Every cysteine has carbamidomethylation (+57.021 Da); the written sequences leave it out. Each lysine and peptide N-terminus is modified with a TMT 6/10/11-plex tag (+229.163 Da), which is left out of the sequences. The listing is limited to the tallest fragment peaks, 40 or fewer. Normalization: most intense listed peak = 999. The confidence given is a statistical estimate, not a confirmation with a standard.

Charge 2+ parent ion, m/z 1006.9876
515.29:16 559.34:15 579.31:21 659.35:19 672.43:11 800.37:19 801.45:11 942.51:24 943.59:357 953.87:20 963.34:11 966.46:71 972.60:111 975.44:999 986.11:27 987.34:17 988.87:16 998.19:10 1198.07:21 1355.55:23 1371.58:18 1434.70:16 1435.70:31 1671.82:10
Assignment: ISELQWSVM(ox)DQEM(ox)R [strong]
Mods: oxidation on M9 and oxidation on M13
Molecular formula: C82[13C]4H138N21[15N]O29S2
Calculated mass: 2011.9546 Da
Share of listed intensity explained: 3%
Backbone bonds with an ion: 3 of 13
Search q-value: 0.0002
Taxon: Homo sapiens
Precursor neutral mass: 2011.961 Da
Explained peaks:
515.29 16 ?
559.34 15 b3
579.31 21 y4
659.35 19 ?
672.43 11 b4
800.37 19 ?
801.45 11 ?
942.51 24 ?
943.59 357 ?
953.87 20 ?
963.34 11 ?
966.46 71 ?
972.60 111 ?
975.44 999 ?
986.11 27 ?
987.34 17 ?
988.87 16 ?
998.19 10 ?
1198.07 21 ?
1355.55 23 ?
1371.58 18 ?
1434.70 16 b10
1435.70 31 ?
1671.82 10 ?

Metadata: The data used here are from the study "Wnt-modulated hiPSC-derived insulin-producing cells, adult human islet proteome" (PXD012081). Taxon: Homo sapiens. Sample conditions: run type: fraction series; material: hiPSC-derived pancreatic endocrine cells and adult pancreatic islets (mixed in TMT pool); extract: basic pH reversed-phase peptide fraction. The sample was digested using trypsin. Which instrument and fragmentation? Orbitrap Fusion and CID. Expect fragment mass errors of up to 0.5 m/z.